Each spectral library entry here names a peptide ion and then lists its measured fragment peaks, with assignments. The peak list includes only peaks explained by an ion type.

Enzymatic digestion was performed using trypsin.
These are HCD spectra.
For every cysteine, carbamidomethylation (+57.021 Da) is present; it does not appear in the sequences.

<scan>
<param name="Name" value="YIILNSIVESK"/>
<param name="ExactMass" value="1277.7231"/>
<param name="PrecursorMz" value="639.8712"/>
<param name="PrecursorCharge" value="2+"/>
<MZ>136.08 147.11 234.15 249.16 277.16 315.17 345.18 363.19 390.24 462.26 662.38 704.39 759.40 776.42 889.50 1002.58</MZ>
<RelativeIntensity>798 237 267 1000 509 77 77 93 111 148 117 71 56 368 302 400</RelativeIntensity>
<annotation>"immonium Y" "y1" "y2" "a2" "b2" "internal LNS" "y3-H2O" "y3" "b3" "y4" "y6" "b6" "y7-NH3" "y7" "y8" "y9"</annotation>
</scan>
Assignment confidence: 99%